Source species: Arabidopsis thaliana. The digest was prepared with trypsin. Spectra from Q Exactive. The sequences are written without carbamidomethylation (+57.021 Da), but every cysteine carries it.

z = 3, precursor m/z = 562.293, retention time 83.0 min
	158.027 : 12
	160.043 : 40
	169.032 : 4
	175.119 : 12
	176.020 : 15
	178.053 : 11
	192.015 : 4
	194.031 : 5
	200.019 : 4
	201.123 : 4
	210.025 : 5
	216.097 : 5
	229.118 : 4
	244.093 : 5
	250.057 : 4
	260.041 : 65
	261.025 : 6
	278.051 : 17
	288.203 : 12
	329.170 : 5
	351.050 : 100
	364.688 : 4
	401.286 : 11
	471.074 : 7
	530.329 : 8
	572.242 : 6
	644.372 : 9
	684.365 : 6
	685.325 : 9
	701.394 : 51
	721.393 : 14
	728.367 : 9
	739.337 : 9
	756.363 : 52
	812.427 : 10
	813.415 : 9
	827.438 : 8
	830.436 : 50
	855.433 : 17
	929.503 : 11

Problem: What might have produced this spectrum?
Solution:
1. NEGRDLAVEGNEIIR, high

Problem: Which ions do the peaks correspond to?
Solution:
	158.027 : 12 [?]
	160.043 : 40 [?]
	169.032 : 4 [?]
	175.119 : 12 [y1]
	176.020 : 15 [?]
	178.053 : 11 [?]
	192.015 : 4 [?]
	194.031 : 5 [?]
	200.019 : 4 [?]
	201.123 : 4 [int(DL-CO)]
	210.025 : 5 [?]
	216.097 : 5 [a2]
	229.118 : 4 [int(DL)]
	244.093 : 5 [b2]
	250.057 : 4 [?]
	260.041 : 65 [?]
	261.025 : 6 [?]
	278.051 : 17 [?]
	288.203 : 12 [y2]
	329.170 : 5 [?]
	351.050 : 100 [?]
	364.688 : 4 [?]
	401.286 : 11 [y3]
	471.074 : 7 [?]
	530.329 : 8 [y4]
	572.242 : 6 [b5]
	644.372 : 9 [y5]
	684.365 : 6 [y6-NH3]
	685.325 : 9 [b6]
	701.394 : 51 [y6]
	721.393 : 14 [y13(2+)]
	728.367 : 9 [a7]
	739.337 : 9 [b7-NH3]
	756.363 : 52 [b7]
	812.427 : 10 [y7-H2O]
	813.415 : 9 [y7-NH3]
	827.438 : 8 [a8]
	830.436 : 50 [y7]
	855.433 : 17 [b8]
	929.503 : 11 [y8]

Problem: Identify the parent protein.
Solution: Ribulose bisphosphate carboxylase large chain (rbcL, O03042), residues 432 to 446.